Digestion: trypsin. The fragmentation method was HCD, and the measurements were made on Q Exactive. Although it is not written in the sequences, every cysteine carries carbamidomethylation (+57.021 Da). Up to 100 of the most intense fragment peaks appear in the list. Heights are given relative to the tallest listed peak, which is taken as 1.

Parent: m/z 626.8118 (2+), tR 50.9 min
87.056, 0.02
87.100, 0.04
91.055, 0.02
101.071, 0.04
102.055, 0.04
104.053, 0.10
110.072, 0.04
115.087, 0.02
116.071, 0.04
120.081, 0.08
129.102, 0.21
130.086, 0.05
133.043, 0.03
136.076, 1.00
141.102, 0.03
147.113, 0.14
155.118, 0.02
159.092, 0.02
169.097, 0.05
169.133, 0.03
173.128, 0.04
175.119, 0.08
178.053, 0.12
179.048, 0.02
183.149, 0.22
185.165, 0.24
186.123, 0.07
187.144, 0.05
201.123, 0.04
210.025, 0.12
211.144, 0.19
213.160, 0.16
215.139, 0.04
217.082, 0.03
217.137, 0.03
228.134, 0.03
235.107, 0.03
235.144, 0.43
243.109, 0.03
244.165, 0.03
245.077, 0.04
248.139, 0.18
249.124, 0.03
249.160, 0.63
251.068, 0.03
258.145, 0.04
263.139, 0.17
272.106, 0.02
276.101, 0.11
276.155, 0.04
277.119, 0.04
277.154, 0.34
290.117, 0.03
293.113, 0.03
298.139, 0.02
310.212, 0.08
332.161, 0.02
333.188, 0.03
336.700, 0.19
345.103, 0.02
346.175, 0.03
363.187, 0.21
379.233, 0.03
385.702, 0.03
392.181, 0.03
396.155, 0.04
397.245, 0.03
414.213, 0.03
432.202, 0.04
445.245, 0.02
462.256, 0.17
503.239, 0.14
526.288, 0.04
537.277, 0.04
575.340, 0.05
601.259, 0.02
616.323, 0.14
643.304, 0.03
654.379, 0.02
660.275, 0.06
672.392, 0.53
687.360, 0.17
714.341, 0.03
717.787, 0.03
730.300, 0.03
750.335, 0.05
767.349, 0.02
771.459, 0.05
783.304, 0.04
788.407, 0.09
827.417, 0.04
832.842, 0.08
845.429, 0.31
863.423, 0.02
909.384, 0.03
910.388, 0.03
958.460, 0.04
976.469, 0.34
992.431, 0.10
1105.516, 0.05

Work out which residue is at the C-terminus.
It is cysteine (C).

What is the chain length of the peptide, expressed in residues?
11 amino acid residues.

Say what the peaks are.
179.048 [y1 +C] | 276.101 [y2 +P] | 432.202 [y3 +R] | 503.239 [y4 +A] | 616.323 [y5 +I] | 687.360 [y6 +A] | 788.407 [y7 +T] | 845.429 [y8 +G] | 976.469 [y9 +M] | 277.154 [b2 +YL] | 385.702 [y7-H2O^2] | 827.417 [y8-H2O] | 414.213 [y8-H2O^2] | 958.460 [y9-H2O] | 249.160 [a2] | 272.106 [int MGT-H2O] | 290.117 [int MGT] | 104.053 [imm M] | 133.043 [imm C(cam)] | 136.076 [imm Y]

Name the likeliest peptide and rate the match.
YLMGTAIARPC
Confidence in the match: confident